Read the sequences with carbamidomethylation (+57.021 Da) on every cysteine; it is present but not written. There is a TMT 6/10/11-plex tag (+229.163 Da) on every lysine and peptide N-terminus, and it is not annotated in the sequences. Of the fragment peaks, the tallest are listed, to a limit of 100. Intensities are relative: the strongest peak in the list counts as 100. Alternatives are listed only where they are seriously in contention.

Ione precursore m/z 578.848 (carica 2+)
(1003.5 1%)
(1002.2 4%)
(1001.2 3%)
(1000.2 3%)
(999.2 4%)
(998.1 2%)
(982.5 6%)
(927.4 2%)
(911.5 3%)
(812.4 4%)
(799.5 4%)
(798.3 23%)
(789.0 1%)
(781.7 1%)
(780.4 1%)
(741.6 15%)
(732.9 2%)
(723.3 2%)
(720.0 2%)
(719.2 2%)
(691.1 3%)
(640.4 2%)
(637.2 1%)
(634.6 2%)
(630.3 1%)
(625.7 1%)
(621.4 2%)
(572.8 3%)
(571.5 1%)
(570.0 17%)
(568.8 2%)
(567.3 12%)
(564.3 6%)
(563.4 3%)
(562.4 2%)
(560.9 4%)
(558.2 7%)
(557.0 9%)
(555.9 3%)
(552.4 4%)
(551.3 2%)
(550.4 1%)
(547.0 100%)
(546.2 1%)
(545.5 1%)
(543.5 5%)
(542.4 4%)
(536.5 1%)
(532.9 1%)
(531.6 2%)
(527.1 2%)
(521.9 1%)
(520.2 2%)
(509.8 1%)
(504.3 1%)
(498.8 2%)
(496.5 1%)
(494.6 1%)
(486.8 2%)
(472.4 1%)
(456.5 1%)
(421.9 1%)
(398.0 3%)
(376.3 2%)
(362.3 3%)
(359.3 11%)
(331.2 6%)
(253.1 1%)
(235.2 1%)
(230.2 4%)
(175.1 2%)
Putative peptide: EPALTAVAR - 0.99
PTMs: only the fixed ones
Formula: C48[13C]4H90N13[15N]O15
Monoisotopic mass: 1155.6815 Da
Intensity explained: 27%
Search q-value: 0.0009
Protein match: Isoform 2 of Interferon regulatory factor 2-binding protein 2 (IRF2BP2, Q7Z5L9-2)
Position in protein: 328-336
Precursor neutral mass: 1155.681 Da
Order not fixed by the main ion series: P2-L4
Labelled peaks:
mz,ion
331.2,a1+
359.3,b1+
570.0,prec-H2O++
640.4,b4+
741.6,b5+
798.3,y8+
799.5,y8+ 13C
812.4,b6+
911.5,b7+
982.5,b8+

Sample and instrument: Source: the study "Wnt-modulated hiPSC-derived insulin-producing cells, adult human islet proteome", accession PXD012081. The sample is from Homo sapiens. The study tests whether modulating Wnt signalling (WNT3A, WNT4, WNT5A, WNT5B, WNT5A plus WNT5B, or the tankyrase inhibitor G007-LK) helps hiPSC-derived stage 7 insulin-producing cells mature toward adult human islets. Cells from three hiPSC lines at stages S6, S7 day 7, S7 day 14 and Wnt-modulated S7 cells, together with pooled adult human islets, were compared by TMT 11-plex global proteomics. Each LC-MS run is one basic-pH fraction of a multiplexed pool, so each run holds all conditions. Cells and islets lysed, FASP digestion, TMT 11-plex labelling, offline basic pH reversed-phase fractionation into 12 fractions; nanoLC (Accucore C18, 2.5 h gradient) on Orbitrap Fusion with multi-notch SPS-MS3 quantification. The sample: run type: fraction series; material: hiPSC-derived pancreatic endocrine cells and adult pancreatic islets (mixed in TMT pool); extract: basic pH reversed-phase peptide fraction. The protease here was trypsin. Measured on Orbitrap Fusion (CID). Fragment masses are of low resolution, good to about 0.5 m/z.